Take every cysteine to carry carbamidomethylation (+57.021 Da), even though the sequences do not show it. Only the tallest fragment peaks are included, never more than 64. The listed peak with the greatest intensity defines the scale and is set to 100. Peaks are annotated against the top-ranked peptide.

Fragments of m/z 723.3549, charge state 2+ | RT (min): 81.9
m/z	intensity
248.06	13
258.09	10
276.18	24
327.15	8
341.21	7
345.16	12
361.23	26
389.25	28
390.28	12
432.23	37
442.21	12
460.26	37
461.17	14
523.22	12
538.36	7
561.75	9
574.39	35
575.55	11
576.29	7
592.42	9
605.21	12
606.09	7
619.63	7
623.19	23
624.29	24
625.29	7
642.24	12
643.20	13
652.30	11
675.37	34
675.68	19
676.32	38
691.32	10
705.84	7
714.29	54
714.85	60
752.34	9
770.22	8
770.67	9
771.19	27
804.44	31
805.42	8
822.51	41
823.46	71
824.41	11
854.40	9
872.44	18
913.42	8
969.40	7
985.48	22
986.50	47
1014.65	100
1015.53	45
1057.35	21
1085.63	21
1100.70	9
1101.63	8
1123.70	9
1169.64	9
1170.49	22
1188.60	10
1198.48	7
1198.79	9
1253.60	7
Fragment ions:
y6: 592.42
y8 +PD: 804.44
y10 +PL: 1014.65
y11 +A: 1085.63
y12 +L: 1198.79
b2 +SC: 248.06
b3 +L: 361.23
b4 +A: 432.23
b6 +PL: 642.24
b8 +PD: 854.40
y6-18: 574.39
b6-18: 624.29
p-18(2+): 714.29
y6-18 iso1: 575.55
b6-18 iso1: 625.29
y8 iso1: 805.42
y10 iso1: 1015.53
Likeliest peptide: SCLAPLPDGGMLSK
Match probability: 90%
Modifications: only the fixed ones
Molecular formula: C61H104N16O20S2
Calculated monoisotopic mass: 1444.7054 Da
Error: -7.0 ppm
Matched intensity: 35%
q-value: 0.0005
Measured neutral mass: 1444.695 Da

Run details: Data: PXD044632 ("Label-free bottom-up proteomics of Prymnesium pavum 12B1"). The sample analysed here came from Prymnesium parvum. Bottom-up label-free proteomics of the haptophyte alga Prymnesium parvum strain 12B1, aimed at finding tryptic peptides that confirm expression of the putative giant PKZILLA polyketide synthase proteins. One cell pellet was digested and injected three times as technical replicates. For digestion, trypsin was used. The mass spectrometer used was Orbitrap Fusion, with CID as the fragmentation method. Fragments were measured at unit resolution, so match them within 0.5 m/z.